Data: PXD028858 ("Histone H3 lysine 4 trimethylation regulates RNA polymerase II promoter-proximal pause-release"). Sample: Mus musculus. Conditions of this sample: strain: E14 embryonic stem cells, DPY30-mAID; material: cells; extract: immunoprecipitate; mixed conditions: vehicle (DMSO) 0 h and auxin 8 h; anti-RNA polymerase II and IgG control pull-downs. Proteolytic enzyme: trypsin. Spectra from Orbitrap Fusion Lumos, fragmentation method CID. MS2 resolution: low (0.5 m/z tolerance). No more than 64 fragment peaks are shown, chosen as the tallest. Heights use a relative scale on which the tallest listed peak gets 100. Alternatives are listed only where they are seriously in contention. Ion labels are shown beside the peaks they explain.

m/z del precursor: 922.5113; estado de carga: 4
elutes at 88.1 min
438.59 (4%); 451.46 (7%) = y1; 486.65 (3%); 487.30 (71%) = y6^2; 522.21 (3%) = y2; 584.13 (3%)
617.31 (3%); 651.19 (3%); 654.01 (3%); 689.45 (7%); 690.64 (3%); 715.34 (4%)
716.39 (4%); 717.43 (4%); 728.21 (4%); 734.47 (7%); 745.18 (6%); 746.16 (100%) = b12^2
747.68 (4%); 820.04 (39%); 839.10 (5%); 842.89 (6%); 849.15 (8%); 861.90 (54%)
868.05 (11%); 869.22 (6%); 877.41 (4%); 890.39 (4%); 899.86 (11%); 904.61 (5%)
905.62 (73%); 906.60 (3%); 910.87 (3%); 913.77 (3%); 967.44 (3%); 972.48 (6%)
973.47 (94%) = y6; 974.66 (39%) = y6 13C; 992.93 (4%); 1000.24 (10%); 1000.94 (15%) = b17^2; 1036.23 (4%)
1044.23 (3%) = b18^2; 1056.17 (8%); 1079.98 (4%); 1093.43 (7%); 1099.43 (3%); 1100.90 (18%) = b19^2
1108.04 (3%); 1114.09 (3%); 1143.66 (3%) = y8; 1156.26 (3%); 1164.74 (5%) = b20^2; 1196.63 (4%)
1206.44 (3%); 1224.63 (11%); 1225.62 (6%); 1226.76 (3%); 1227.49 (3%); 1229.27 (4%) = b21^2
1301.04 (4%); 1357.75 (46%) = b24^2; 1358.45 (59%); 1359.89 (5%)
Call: [TMTpro]-SDPAVLHPGQALPPTTLSLQESGLPPQEAK[TMTpro], high, 99%
Molecular formula: C152[13C]14H270N38[15N]4O51; Theoretical neutral mass: 3686.0176 Da; Share of listed intensity explained: 47%; Cleavages seen: 10 of 29; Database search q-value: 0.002; Measured neutral mass: 3686.016 Da; Stretches of unproven order: S1-L12, P13-L17, G23-L24, P25-E28